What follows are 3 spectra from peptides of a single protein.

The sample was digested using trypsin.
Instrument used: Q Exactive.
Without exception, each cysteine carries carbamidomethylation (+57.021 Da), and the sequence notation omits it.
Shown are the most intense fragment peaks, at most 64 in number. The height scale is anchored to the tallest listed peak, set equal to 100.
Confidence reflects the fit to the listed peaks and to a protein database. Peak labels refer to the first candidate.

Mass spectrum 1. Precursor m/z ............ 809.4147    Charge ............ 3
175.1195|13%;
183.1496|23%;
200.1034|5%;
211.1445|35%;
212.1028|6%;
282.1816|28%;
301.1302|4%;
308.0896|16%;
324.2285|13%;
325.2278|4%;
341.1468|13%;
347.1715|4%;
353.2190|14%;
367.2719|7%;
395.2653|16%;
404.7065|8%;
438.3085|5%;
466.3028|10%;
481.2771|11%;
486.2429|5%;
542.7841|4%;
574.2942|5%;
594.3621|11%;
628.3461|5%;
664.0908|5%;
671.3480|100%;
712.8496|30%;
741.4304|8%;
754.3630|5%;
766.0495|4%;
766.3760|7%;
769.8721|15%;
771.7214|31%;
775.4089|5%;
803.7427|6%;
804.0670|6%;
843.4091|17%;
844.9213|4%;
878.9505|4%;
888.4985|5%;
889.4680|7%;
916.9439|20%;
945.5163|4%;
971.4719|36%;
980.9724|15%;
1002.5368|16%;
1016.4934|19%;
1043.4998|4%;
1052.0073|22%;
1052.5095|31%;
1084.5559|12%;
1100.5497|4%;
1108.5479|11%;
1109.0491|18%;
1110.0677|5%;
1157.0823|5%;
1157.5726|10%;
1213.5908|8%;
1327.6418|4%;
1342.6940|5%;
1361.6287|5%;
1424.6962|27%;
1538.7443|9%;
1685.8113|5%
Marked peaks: y1 +R 175.12; y5 574.29; y6 +P 671.35; y7²⁺ +H 404.71; y8 +Y 971.47; y8²⁺ 486.24; y9 +I 1084.56; y9²⁺ 542.78; y10 +E 1213.59; y11 +N 1327.64; y12 +P 1424.70; y12²⁺ 712.85; y13 +N 1538.74; y13²⁺ 769.87; y14 +F 1685.81; y14²⁺ 843.41; y15²⁺ +F 916.94; y16²⁺ +Q 980.97; y17²⁺ +A 1016.49; y18²⁺ +A 1052.01; y19²⁺ +L 1108.55; y20²⁺ +P 1157.08; y20³⁺ 771.72; b2 +IP 211.14; b3 +L 324.23; b4 +A 395.27; b5 +A 466.30; b6 +Q 594.36; b7 +F 741.43; b8 +F 888.50; b9 +N 1002.54; b12 +PNE 1342.69; y18-NH3²⁺ 1043.50; a2 183.15; a4 367.27; a5 438.31; precursor-NH3³⁺ 803.74; int(AQ) 200.10; int(NP) 212.10; int(PLA) 282.18; int(YH) 301.13; int(PNE) 341.15; int(AQF) 347.17; int(PLAA) 353.22; int(PLAAQ) 481.28; int(PLAAQF) 628.35; y18²⁺+i 1052.51; y19²⁺+i 1109.05
Ranking:
1. IPLAAQFFNPNEIYHPGNLDR	near certain, 99%

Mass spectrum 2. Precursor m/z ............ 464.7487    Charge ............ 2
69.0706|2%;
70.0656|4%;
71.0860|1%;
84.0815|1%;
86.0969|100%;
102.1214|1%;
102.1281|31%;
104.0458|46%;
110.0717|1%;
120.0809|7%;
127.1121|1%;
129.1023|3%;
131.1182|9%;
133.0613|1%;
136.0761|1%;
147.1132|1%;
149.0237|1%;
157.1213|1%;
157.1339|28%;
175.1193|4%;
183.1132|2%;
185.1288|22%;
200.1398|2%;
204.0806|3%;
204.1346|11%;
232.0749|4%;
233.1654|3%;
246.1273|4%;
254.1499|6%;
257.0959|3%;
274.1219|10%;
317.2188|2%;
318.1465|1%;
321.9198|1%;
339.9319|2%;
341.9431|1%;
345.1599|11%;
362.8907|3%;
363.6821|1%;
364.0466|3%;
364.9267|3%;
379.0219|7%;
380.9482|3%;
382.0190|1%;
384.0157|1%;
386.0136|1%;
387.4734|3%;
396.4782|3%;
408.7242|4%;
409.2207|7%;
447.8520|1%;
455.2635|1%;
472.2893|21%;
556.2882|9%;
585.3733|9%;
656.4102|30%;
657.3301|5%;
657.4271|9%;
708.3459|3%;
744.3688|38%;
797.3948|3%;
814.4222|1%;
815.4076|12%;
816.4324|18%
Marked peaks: y1 +R 175.12; y3 +FS 409.22; y4 +F 556.29; y5 +T 657.33; y6 +S 744.37; y7 +A 815.41; b2 +LA 185.13; y6-H2O²⁺ 363.68; y7-H2O 797.39; b3-H2O 254.15; a2 157.13; L/I immonium 86.10; F immonium 120.08
Ranking:
1. LASTFFSR	near certain, 99%
Likely co-fragmented peptide: ICALPSLR, 2+, precursor 465.27. Ions: b2 274.12; b3 345.16; y4 472.29; y5 585.37; y6 656.41

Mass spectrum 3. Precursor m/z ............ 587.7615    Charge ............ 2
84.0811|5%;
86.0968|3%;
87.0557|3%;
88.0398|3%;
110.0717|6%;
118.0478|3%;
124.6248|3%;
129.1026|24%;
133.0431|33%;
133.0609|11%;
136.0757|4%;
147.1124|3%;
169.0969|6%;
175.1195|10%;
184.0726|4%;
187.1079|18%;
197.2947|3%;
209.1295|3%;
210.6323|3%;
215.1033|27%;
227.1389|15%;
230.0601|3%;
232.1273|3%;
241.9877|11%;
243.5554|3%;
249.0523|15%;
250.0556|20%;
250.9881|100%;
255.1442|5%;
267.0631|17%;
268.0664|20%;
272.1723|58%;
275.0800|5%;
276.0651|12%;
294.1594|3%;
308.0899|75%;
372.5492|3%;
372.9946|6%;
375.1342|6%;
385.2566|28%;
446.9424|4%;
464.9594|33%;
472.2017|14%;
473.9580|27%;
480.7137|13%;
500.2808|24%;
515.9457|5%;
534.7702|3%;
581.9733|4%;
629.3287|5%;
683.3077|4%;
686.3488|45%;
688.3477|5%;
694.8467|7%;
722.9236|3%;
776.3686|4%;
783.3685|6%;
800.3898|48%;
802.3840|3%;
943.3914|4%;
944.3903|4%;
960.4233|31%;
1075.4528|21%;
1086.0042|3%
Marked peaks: y1 +R 175.12; y2 +P 272.17; y3 +I 385.26; y4 +D 500.28; y5 +E 629.33; y6 +G 686.35; y7 +N 800.39; y8 +C 960.42; y8²⁺ 480.71; y9 +D 1075.45; b2 +VD 215.10; b3 +C 375.13; y2-NH3 255.14; y7-NH3 783.37; y8-NH3 943.39; y8-NH3²⁺ 472.20; a2 187.11; int(CN) 275.08; int(DC) 276.07; L/I immonium 86.10; N immonium 87.06; D immonium 88.04; C(cam) immonium 133.04; y8-NH3+i 944.39
Ranking:
1. VDCNGEDIPR	near certain, 99%

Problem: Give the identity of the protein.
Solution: Peroxinectin, putative (IscW_ISCW007552, B7PUM7, Ixodes scapularis).

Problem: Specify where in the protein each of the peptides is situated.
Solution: LASTFFSR (426-433), IPLAAQFFNPNEIYHPGNLDR (587-607), VDCNGEDIPR (790-799).

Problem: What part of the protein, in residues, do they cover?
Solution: 39 of 812 residues (5%).